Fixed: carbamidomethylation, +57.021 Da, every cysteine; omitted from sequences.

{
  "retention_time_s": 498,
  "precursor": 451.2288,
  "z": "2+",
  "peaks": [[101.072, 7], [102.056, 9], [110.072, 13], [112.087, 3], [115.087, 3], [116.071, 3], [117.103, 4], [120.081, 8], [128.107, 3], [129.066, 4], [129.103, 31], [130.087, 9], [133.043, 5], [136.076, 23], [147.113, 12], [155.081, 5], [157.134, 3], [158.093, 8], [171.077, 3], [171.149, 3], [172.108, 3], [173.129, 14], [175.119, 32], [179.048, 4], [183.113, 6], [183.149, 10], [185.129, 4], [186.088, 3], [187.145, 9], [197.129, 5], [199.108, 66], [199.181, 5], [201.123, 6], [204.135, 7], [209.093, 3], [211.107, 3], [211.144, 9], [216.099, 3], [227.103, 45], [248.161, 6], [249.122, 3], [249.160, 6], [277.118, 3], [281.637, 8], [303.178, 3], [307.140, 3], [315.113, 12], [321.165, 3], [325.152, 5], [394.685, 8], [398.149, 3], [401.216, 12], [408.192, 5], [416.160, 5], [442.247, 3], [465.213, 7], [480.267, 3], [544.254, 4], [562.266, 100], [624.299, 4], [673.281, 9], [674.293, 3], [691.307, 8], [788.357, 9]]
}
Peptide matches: {"IPEPGCTK": 0.99}
Modified residues: only the fixed ones | Backbone bonds with an ion: 7 of 7 | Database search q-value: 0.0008
Marked peaks: {"immonium E": 102.06, "y1-H2O": 129.10, "y1-NH3": 130.09, "immonium C(cam)": 133.04, "y1": 147.11, "a2": 183.15, "b2": 211.14, "y2": 248.16, "y5²⁺": 281.64, "internal PGC": 315.11, "y7²⁺": 394.69, "y3": 408.19, "internal PGCT": 416.16, "y4": 465.21, "y5-H2O": 544.25, "y5": 562.27, "y6": 691.31, "y7": 788.36}

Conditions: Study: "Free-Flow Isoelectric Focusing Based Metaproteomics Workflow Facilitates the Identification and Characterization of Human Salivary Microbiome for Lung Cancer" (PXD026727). Enzymatic digestion was performed using trypsin. For these measurements the instrument was Q Exactive Plus and fragmentation was done by HCD.